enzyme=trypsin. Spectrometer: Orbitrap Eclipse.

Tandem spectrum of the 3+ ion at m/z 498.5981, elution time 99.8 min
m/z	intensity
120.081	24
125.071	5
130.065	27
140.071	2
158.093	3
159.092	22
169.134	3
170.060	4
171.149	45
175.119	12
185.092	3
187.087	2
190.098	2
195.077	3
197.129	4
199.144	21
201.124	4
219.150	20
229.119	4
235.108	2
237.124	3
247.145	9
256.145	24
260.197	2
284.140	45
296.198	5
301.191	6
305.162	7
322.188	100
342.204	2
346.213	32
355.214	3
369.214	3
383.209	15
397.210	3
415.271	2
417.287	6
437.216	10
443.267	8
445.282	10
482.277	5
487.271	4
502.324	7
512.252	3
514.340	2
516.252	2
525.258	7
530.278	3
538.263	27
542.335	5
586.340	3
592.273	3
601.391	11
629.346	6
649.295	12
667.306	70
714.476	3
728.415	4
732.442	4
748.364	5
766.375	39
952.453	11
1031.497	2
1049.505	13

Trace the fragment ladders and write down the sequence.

In neutral form, the 3+ precursor at m/z 498.5981 has a mass of 1492.772 Da.

y series | from C-terminus | start H2O + H+ (19.018):
y1 175.119: +156.101 = R
y2 322.188: +147.069 = F
y3 437.216: +115.028 = D
y4 538.263: +101.047 = T
y5 667.306: +129.043 = E
y6 766.375: +99.069 = V
y7 952.453: +186.078 = W
y8 1049.505: +97.052 = P
From the end of the y ladder to the whole peptide (MH+): 444.27 = a gap (residues unknown)

b series, read from the N-terminus, starting from a proton (1.007):
b2 199.144: +198.137 = a gap consistent with V + V
b3 346.213: +147.069 = F
b4 445.282: +99.069 = V
b5 542.335: +97.053 = P
b6 728.415: +186.080 = W

Sequence with mass gaps: {198.137}FVPWVETDFR.

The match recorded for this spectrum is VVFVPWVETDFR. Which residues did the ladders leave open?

The gap of 198.137 is VV, calculated 198.137.
The peptide's calculated mass is 1492.771 Da.

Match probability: 99%
Peak annotations:
ion	m/z
y1	175.119
y2	322.188
y3	437.216
y4	538.263
y5	667.306
y6	766.375
y7	952.453
y8	1049.505
y8^2	525.258
b2	199.144
b3	346.213
b4	445.282
b5	542.335
b6	728.415
y1-NH3	158.093
y2-NH3	305.162
y5-H2O	649.295
y6-H2O	748.364
y8-H2O	1031.497
y8-H2O^2	516.252
a2	171.149
a4	417.287
a5	514.340
VP-CO internal	169.134
VP internal	197.129
VE-CO internal	201.124
VF-CO internal	219.150
VE internal	229.119
VF internal	247.145
PW-CO internal	256.145
PW internal	284.140
VPW internal	383.209
VFVP internal	443.267
VPWV internal	482.277
PWVE internal	512.252
FVPW internal	530.278
imm F	120.081
imm W	159.092